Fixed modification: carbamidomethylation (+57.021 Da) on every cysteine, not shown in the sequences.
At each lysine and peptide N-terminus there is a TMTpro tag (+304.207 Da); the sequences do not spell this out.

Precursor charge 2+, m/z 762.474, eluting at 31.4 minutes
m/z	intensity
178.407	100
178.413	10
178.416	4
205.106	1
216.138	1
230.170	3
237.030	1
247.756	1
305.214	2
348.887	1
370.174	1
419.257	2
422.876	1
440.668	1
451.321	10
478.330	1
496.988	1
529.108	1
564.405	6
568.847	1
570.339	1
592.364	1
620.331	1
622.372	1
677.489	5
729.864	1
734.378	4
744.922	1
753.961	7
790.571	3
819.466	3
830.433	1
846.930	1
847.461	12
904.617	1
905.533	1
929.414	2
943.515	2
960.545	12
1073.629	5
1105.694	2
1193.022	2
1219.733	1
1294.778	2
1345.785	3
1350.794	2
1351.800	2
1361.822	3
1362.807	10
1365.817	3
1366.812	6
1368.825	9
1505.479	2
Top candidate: NSNNLIIK
Posterior probability: 0.99
PTMs: only the fixed ones; Molecular formula: C55[13C]14H120N14[15N]4O19; Calculated monoisotopic mass: 1522.9328 Da; Matched intensity: 30%; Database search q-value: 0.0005; Order not fixed by the main ion series: S2-N3
Identified fragments:
305.214 → tag ion
419.257 → b1
451.321 → y1
564.405 → y2
620.331 → b3
677.489 → y3
734.378 → b4
753.961 → p-NH3(2+)
790.571 → y4
819.466 → a5
830.433 → b5-NH3
847.461 → b5
904.617 → y5
943.515 → b6-NH3
960.545 → b6
1073.629 → b7
1105.694 → y7

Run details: In terms of species, the sample is from Homo sapiens. Peptides were generated by digestion with trypsin. Fragmentation was carried out by HCD, with Orbitrap Fusion Lumos as the instrument.